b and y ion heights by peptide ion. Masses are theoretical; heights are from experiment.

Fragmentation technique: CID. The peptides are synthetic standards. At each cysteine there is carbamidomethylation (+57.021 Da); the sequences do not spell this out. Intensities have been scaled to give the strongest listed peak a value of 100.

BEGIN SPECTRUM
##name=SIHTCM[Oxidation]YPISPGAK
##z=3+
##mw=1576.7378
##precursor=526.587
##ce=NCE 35
m/z | Abundance | label
----- | ----- | -----
186.6157 | 0.6 | y4 2+
201.1234 | 0.5 | b2
218.1499 | 0.2 | y2
220.1186 | 0.1 | b4 2+
230.1317 | 0.5 | y5 2+
275.1714 | 0.2 | y3
300.1339 | 0.2 | b5 2+
335.2001 | 48.7 | y7 2+
338.1823 | 0.5 | b3
372.2242 | 4.0 | y4
373.6516 | 9.0 | b6 2+
416.7318 | 7.8 | y8 2+
439.2299 | 1.1 | b4
455.1833 | 94.3 | b7 2+
459.2562 | 14.7 | y5
490.2495 | 8.7 | y9 2+
503.7097 | 18.4 | b8 2+
560.2517 | 8.3 | b9 2+
570.2648 | 0.8 | y10 2+
572.3402 | 11.9 | y6
599.2606 | 2.7 | b5
603.7678 | 3.7 | b10 2+
620.7887 | 1.0 | y11 2+
652.2941 | 2.9 | b11 2+
669.3930 | 100.0 | y7
689.3181 | 3.4 | y12 2+
716.3234 | 3.0 | b13 2+
746.2960 | 12.0 | b6
832.4564 | 4.5 | y8
909.3593 | 18.2 | b7
979.4918 | 0.3 | y9
1119.4962 | 0.1 | b9
1206.5282 | 0.1 | b10
END SPECTRUM

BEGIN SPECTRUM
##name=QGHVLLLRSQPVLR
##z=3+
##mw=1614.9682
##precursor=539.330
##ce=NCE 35
m/z | Abundance | label
----- | ----- | -----
175.1190 | 3.3 | y1
186.0873 | 0.2 | b2
194.1394 | 0.1 | y3 2+
242.6657 | 0.9 | y4 2+
268.1530 | 0.3 | b5 2+
288.2030 | 1.6 | y2
323.1462 | 1.6 | b3
350.2110 | 0.5 | y6 2+
381.2371 | 0.4 | b7 2+
387.2714 | 1.2 | y3
422.2146 | 2.0 | b4
428.2616 | 8.9 | y7 2+
459.2876 | 1.7 | b8 2+
484.3242 | 35.0 | y4
484.8036 | 35.0 | y8 2+
502.8036 | 2.2 | b9 2+
535.2987 | 2.0 | b5
541.3456 | 12.9 | y9 2+
566.8329 | 2.2 | b10 2+
597.8877 | 53.5 | y10 2+
612.3828 | 3.2 | y5
615.3593 | 0.8 | b11 2+
647.4219 | 47.5 | y11 2+
648.3828 | 7.3 | b6
699.4148 | 4.6 | y6
715.9514 | 100.0 | y12 2+
721.4355 | 3.6 | b13 2+
744.4621 | 4.5 | y13 2+
761.4669 | 0.5 | b7
855.5159 | 0.1 | y7
917.5679 | 0.1 | b8
968.6000 | 0.1 | y8
1132.6586 | 0.1 | b10
1229.7113 | 0.1 | b11
1328.7798 | 0.1 | b12
END SPECTRUM

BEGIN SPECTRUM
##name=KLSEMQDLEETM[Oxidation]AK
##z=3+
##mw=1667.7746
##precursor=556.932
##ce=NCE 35
m/z | Abundance | label
----- | ----- | -----
183.0963 | 1.2 | y3 2+
218.1499 | 7.4 | y2
233.6201 | 0.8 | y4 2+
242.1863 | 3.1 | b2
295.1544 | 0.8 | b5 2+
298.1414 | 4.9 | y5 2+
329.2183 | 3.2 | b3
359.1836 | 10.5 | b6 2+
362.6627 | 9.8 | y6 2+
365.1853 | 13.1 | y3
416.6971 | 16.9 | b7 2+
419.2048 | 12.1 | y7 2+
458.2609 | 10.9 | b4
466.2330 | 32.4 | y4
473.2391 | 55.1 | b8 2+
476.7182 | 9.3 | y8 2+
537.7604 | 59.5 | b9 2+
540.7475 | 10.7 | y9 2+
589.3014 | 15.2 | b5
595.2756 | 73.4 | y5
602.2817 | 28.6 | b10 2+
606.2678 | 6.7 | y10 2+
652.8055 | 13.3 | b11 2+
714.3051 | 5.3 | y12 2+
717.3600 | 18.0 | b6
724.3182 | 100.0 | y6
726.3232 | 19.1 | b12 2+
761.8418 | 6.7 | b13 2+
770.8471 | 2.2 | y13 2+
832.3869 | 34.5 | b7
837.4022 | 6.7 | y7
945.4710 | 18.3 | b8
952.4292 | 9.1 | y8
1074.5135 | 3.4 | b9
1080.4878 | 0.2 | y9
1203.5562 | 0.3 | b10
END SPECTRUM

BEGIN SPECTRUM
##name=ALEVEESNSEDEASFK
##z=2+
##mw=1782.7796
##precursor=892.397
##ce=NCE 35
m/z | Abundance | label
----- | ----- | -----
294.1812 | 7.0 | y2
314.1711 | 10.3 | b3
381.2133 | 26.8 | y3
413.2395 | 13.7 | b4
452.2504 | 19.7 | y4
513.7224 | 0.6 | y9 2+
542.2820 | 19.3 | b5
557.2384 | 0.3 | y10 2+
581.2930 | 14.4 | y5
621.7596 | 0.6 | y11 2+
671.3246 | 32.0 | b6
686.2809 | 3.4 | y12 2+
696.3199 | 34.1 | y6
735.8152 | 15.6 | y13 2+
758.3567 | 25.5 | b7
800.3365 | 26.3 | y14 2+
825.3625 | 27.2 | y7
856.8785 | 3.5 | y15 2+
872.3996 | 13.7 | b8
912.3945 | 51.3 | y8
959.4316 | 13.3 | b9
1026.4375 | 56.6 | y9
1088.4742 | 12.0 | b10
1113.4695 | 100.0 | y10
1203.5012 | 11.6 | b11
1242.5121 | 74.3 | y11
1332.5437 | 16.9 | b12
1371.5547 | 69.3 | y12
1403.5809 | 29.9 | b13
1470.6230 | 23.4 | y13
1490.6129 | 12.1 | b14
1599.6656 | 3.9 | y14
1637.6813 | 8.5 | b15
END SPECTRUM

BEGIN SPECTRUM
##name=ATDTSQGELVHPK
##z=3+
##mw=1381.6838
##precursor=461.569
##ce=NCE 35
m/z | Abundance | label
----- | ----- | -----
147.1128 | 0.2 | y1
173.0921 | 9.9 | b2
191.1159 | 0.1 | y3 2+
240.6501 | 0.3 | y4 2+
244.1656 | 4.0 | y2
288.1190 | 1.0 | b3
297.1921 | 2.3 | y5 2+
361.7134 | 0.8 | y6 2+
381.2245 | 3.0 | y3
389.1667 | 1.5 | b4
390.2242 | 2.7 | y7 2+
454.2534 | 1.2 | y8 2+
476.1987 | 0.3 | b5
480.2929 | 4.6 | y4
497.7694 | 4.0 | y9 2+
548.2933 | 9.0 | y10 2+
570.2700 | 1.7 | b11 2+
593.3770 | 4.6 | y5
604.2573 | 0.5 | b6
605.8068 | 100.0 | y11 2+
656.3306 | 13.0 | y12 2+
661.2787 | 19.0 | b7
722.4196 | 0.7 | y6
779.4410 | 1.4 | y7
790.3214 | 0.8 | b8
903.4054 | 0.1 | b9
907.4996 | 0.2 | y8
994.5316 | 0.1 | y9
1002.4738 | 0.1 | b10
END SPECTRUM

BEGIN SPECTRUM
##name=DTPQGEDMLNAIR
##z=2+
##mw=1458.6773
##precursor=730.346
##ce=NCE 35
m/z | Abundance | label
----- | ----- | -----
217.0819 | 0.1 | b2
288.2030 | 1.3 | y2
359.2074 | 1.2 | y6 2+
359.2401 | 1.2 | y3
442.1932 | 0.7 | b4
473.2831 | 4.4 | y4
481.2422 | 0.6 | y8 2+
499.2147 | 1.1 | b5
573.7822 | 0.2 | y10 2+
586.3671 | 2.1 | y5
622.3086 | 100.0 | y11 2+
628.2573 | 1.7 | b6
672.8325 | 1.0 | y12 2+
717.4076 | 1.9 | y6
743.2842 | 0.3 | b7
832.4346 | 4.6 | y7
874.3247 | 0.8 | b8
961.4772 | 1.1 | y8
987.4088 | 2.7 | b9
1018.4986 | 5.5 | y9
1101.4517 | 1.1 | b10
1146.5571 | 0.5 | y10
1172.4888 | 1.3 | b11
1243.6100 | 1.3 | y11
1285.5729 | 2.6 | b12
1344.6576 | 0.1 | y12
END SPECTRUM

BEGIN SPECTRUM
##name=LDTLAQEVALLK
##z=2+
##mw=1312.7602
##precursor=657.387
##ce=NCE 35
m/z | Abundance | label
----- | ----- | -----
229.1183 | 5.5 | b2
260.1969 | 11.1 | y2
330.1660 | 16.9 | b3
373.2809 | 19.6 | y3
436.2660 | 1.5 | y8 2+
443.2500 | 9.1 | b4
444.3181 | 30.1 | y4
492.8080 | 1.0 | y9 2+
514.2871 | 17.0 | b5
543.3319 | 56.3 | y10 2+
543.3865 | 56.3 | y5
600.8453 | 3.6 | y11 2+
642.3457 | 18.0 | b6
672.4291 | 23.9 | y6
771.3883 | 7.9 | b7
800.4876 | 61.2 | y7
870.4567 | 14.9 | b8
871.5247 | 100.0 | y8
941.4938 | 17.3 | b9
984.6088 | 17.4 | y9
1054.5779 | 19.2 | b10
1085.6565 | 16.0 | y10
1167.6620 | 26.8 | b11
1200.6835 | 2.4 | y11
END SPECTRUM

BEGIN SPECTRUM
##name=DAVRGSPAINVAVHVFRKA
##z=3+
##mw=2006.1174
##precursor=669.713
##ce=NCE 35
m/z | Abundance | label
----- | ----- | -----
187.0713 | 0.3 | b2
218.1499 | 2.3 | y2
250.1348 | 0.8 | b5 2+
261.1634 | 1.3 | y4 2+
286.1397 | 3.2 | b3
342.1772 | 3.8 | b7 2+
374.2510 | 5.4 | y3
377.6957 | 4.9 | b8 2+
379.2270 | 25.9 | y6 2+
428.7612 | 8.1 | y7 2+
434.2378 | 12.0 | b9 2+
442.2408 | 6.1 | b4
464.2798 | 13.9 | y8 2+
491.2592 | 37.2 | b10 2+
499.2623 | 4.8 | b5
521.3195 | 38.6 | y4
540.7935 | 58.0 | b11 2+
570.8354 | 10.8 | y10 2+
576.3120 | 29.2 | b12 2+
586.2944 | 10.1 | b6
620.3879 | 62.1 | y5
627.3775 | 21.7 | y11 2+
662.8961 | 5.2 | y12 2+
683.3471 | 6.2 | b7
694.3757 | 35.2 | b14 2+
711.4224 | 14.5 | y13 2+
743.9099 | 22.0 | b15 2+
754.3842 | 44.7 | b8
757.4468 | 100.0 | y6
783.4492 | 23.4 | y15 2+
817.4441 | 17.6 | b16 2+
856.5152 | 46.4 | y7
861.4998 | 8.8 | y16 2+
867.4683 | 37.4 | b9
895.4946 | 51.5 | b17 2+
911.0339 | 19.7 | y17 2+
927.5523 | 49.2 | y8
946.5525 | 2.9 | y18 2+
959.5421 | 16.9 | b18 2+
981.5112 | 32.6 | b10
1026.6207 | 5.8 | y9
1080.5796 | 8.3 | b11
1140.6637 | 6.1 | y10
1151.6167 | 14.3 | b12
1250.6852 | 18.5 | b13
1253.7477 | 2.4 | y11
1324.7848 | 0.1 | y12
1387.7440 | 0.2 | b14
1486.8125 | 0.1 | b15
END SPECTRUM

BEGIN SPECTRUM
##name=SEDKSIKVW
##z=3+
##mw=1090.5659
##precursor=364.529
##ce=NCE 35
m/z | Abundance | label
----- | ----- | -----
205.0972 | 9.9 | y1
217.0819 | 21.4 | b2
230.6055 | 2.0 | b4 2+
273.1759 | 2.6 | y4 2+
274.1216 | 3.0 | b5 2+
304.1656 | 2.7 | y2
316.6920 | 24.3 | y5 2+
330.6636 | 2.9 | b6 2+
332.1089 | 3.4 | b3
380.7394 | 5.5 | y6 2+
394.7111 | 2.3 | b7 2+
432.2605 | 18.0 | y3
438.2529 | 100.0 | y7 2+
444.2453 | 14.4 | b8 2+
460.2038 | 4.4 | b4
502.7742 | 19.6 | y8 2+
545.3446 | 4.3 | y4
547.2358 | 3.9 | b5
632.3766 | 3.8 | y5
660.3199 | 1.3 | b6
788.4149 | 0.6 | b7
END SPECTRUM

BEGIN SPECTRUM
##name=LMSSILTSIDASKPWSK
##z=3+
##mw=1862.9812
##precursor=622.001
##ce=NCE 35
m/z | Abundance | label
----- | ----- | -----
234.1448 | 0.1 | y2
245.1318 | 5.4 | b2
259.1421 | 0.1 | y4 2+
323.1896 | 0.1 | y5 2+
332.1638 | 0.8 | b3
402.2242 | 0.9 | y7 2+
419.1959 | 0.3 | b4
420.2242 | 0.2 | y3
516.2797 | 0.6 | y9 2+
517.2769 | 1.2 | y4
532.2800 | 1.9 | b5
559.7957 | 1.8 | y10 2+
610.3195 | 14.3 | y11 2+
645.3640 | 0.8 | b6
645.3719 | 0.8 | y5
666.8615 | 16.6 | y12 2+
674.3630 | 0.1 | b13 2+
723.4036 | 3.3 | y13 2+
732.4039 | 0.5 | y6
746.4117 | 0.4 | b7
766.9196 | 6.7 | y14 2+
803.4410 | 3.6 | y7
810.4356 | 100.0 | y15 2+
815.9291 | 1.5 | b15 2+
833.4437 | 0.4 | b8
859.4451 | 1.0 | b16 2+
875.9558 | 7.4 | y16 2+
918.4680 | 0.2 | y8
946.5278 | 0.1 | b9
1031.5520 | 0.2 | y9
1061.5547 | 0.1 | b10
1118.5841 | 0.3 | y10
1219.6239 | 0.1 | b12
1219.6317 | 0.1 | y11
1347.7189 | 0.1 | b13
END SPECTRUM

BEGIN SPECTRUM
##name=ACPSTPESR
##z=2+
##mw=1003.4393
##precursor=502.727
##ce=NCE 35
m/z | Abundance | label
----- | ----- | -----
175.1190 | 0.4 | y1
232.0750 | 33.0 | b2
262.1510 | 0.9 | y2
295.1506 | 0.2 | y5 2+
329.1278 | 0.5 | b3
387.1931 | 31.2 | y7 2+
391.1936 | 0.5 | y3
416.1598 | 1.6 | b4
467.2084 | 4.3 | y8 2+
488.2463 | 7.9 | y4
517.2075 | 2.6 | b5
589.2940 | 1.9 | y5
614.2603 | 0.7 | b6
676.3260 | 1.4 | y6
743.3029 | 0.9 | b7
773.3788 | 100.0 | y7
830.3349 | 0.2 | b8
END SPECTRUM